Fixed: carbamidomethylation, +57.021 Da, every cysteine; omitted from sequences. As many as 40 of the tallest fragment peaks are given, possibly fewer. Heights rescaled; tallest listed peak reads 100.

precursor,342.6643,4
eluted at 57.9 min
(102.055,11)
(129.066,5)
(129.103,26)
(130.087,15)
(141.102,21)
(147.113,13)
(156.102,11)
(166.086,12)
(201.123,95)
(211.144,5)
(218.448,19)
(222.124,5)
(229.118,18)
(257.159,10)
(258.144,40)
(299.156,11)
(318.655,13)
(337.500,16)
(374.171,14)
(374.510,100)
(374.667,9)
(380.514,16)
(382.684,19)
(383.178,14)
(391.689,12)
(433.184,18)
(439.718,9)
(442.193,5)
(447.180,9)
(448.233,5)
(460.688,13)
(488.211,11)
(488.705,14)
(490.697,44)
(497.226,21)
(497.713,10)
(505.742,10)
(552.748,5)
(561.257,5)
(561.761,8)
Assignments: 147.113 y(1) +K, 391.689 y(6)^2+, 448.233 y(7)^2+ +L, 505.742 y(8)^2+ +D, 229.118 b(2) +DI, 129.103 y(1)-18, 130.087 y(1)-17, 257.159 y(2)-18, 258.144 y(2)-17, 382.684 y(6)-18^2+, 383.178 y(6)-17^2+, 439.718 y(7)-17^2+, 497.226 y(8)-17^2+, 561.257 y(9)-18^2+, 201.123 a(2), 102.055 Imm-E
Leading candidate: DIEDLELNLQK with a calcium ion in place of two protons (+37.947 Da) (unlocalised) (fairly confident, 90%)
Protein: Myosin heavy chain, muscle (PSYICH_LOCUS1747, A0A9P0CBR1)

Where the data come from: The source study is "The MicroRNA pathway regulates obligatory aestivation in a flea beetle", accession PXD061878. Sample species: Psylliodes chrysocephalus. Sample conditions: material: whole body, adult females (pool of 4). Digested with trypsin. MS2 spectra: HCD, acquired on Q Exactive.